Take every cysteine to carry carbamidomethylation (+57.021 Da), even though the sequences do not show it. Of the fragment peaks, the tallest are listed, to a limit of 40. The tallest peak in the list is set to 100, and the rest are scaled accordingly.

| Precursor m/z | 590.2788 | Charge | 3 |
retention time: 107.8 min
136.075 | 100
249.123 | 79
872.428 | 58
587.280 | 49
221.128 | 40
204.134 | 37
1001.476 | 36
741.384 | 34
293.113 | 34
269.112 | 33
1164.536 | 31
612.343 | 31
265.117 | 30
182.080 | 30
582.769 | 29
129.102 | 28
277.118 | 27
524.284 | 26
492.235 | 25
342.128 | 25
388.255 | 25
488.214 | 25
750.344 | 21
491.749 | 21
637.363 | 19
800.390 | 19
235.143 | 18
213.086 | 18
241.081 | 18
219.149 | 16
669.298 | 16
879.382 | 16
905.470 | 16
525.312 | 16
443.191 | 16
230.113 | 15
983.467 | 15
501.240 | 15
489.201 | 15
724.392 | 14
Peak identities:
204.134: y2
388.255: y4
525.312: y5
612.343: y6
741.384: y7
872.428: y8
1001.476: y9
501.240: y9++
1164.536: y10
582.769: y10++
129.102: y1-H2O
983.467: y9-H2O
492.235: y9-H2O++
241.081: b2-NH3
342.128: b3-NH3
488.214: b4-H2O
489.201: b4-NH3
587.280: b5-H2O
750.344: b6-H2O
879.382: b7-H2O
230.113: a2
221.128: TF-CO internal
249.123: TF internal
265.117: YE-CO internal
293.113: YE internal
136.075: immonium Y
Peptide candidates:
1. QETFVYEMESHAIGK: 0.99
PTMs: none | Formula: C78H117N19O26S | Calculated mass: 1767.8138 Da | Precursor mass error: +0.4 ppm | Taxon: Homo sapiens | Measured neutral mass: 1767.815 Da | Order not fixed by the main ion series: Q1-V5, A12-I13, G14-K15

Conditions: Sample from Homo sapiens. Protein cleavage by trypsin. Fragmented by HCD.